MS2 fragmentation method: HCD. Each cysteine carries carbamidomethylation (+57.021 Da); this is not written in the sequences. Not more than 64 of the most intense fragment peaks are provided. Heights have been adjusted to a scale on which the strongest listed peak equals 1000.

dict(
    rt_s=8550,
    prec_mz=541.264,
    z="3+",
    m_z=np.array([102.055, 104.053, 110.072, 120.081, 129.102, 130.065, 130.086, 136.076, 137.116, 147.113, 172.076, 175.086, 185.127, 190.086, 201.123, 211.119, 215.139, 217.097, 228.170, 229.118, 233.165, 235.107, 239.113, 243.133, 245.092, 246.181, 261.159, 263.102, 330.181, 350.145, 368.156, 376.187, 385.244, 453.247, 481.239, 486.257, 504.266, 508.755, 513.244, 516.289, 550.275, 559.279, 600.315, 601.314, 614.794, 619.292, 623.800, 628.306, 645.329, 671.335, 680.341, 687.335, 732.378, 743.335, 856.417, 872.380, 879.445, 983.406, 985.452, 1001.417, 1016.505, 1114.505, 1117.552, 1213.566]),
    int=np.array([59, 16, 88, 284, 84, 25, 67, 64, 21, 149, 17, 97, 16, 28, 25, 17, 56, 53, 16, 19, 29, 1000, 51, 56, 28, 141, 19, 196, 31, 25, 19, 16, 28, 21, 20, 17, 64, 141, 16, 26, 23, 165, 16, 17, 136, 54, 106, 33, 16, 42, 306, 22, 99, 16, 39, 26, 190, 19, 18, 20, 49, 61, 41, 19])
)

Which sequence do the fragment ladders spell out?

The neutral mass is 1620.770 Da for the 3+ precursor at m/z 541.264.

y ladder, read from the C-terminal end, beginning with water plus a proton (19.018):
y1 147.113: +128.095 = K
y2 246.181: +99.068 = V
y4 504.266: +258.085 = possibly E + E
y5 619.292: +115.026 = D
y6 732.378: +113.086 = L/I
y7 879.445: +147.067 = F
y8 1016.505: +137.060 = H
y9 1117.552: +101.047 = T
From the end of the y ladder to the whole peptide (MH+): 504.23 = a gap that this step does not resolve

b ions, from the N-terminus, starting at a proton (1.007):
b2 263.102: +262.095 = tentatively D + F, or M + M, order unknown
b3 376.187: +113.085 = L/I
b? 743.335: +367.148 = a gap that this step does not resolve

The complement of y 1117.552 lies 129.05 from b 376.187: E

From these steps alone: [262.095]LETHFLD[258.085]VK. L is written for L/I.

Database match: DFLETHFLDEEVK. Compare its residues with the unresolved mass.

The gap of 262.095 is DF, calculated 262.095.
The gap of 258.085 is EE, calculated 258.085.
Peptide mass: 1620.767 Da (calculated).

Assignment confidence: confident, 99%
Peak identities:
m/z 235.107: a2
m/z 680.341: y11^2
m/z 120.081: imm. F
m/z 263.102: b2
m/z 879.445: y7
m/z 559.279: y9^2
m/z 147.113: y1
m/z 246.181: y2
m/z 508.755: y8^2
m/z 614.794: y10-H2O^2
m/z 623.800: y10^2
m/z 732.378: y6
m/z 110.072: imm. H
m/z 129.102: y1-H2O
m/z 130.086: y1-NH3
m/z 504.266: y4
m/z 102.055: imm. E
m/z 215.139: internal-LE-CO
m/z 243.133: internal-LE
m/z 619.292: y5
m/z 239.113: internal-TH
m/z 1016.505: y8
m/z 671.335: y11-H2O^2
m/z 1117.552: y9
m/z 233.165: internal-FL-CO
m/z 245.092: b2-H2O
m/z 350.145: internal-ETH-H2O
m/z 201.123: internal-LD-CO
m/z 550.275: y9-H2O^2
m/z 481.239: internal-LETH
m/z 261.159: internal-FL
m/z 229.118: internal-LD
m/z 368.156: internal-ETH
m/z 211.119: internal-TH-CO
m/z 486.257: y4-H2O
m/z 376.187: b3
m/z 228.170: y2-H2O
m/z 743.335: b6
m/z 513.244: internal-HFLD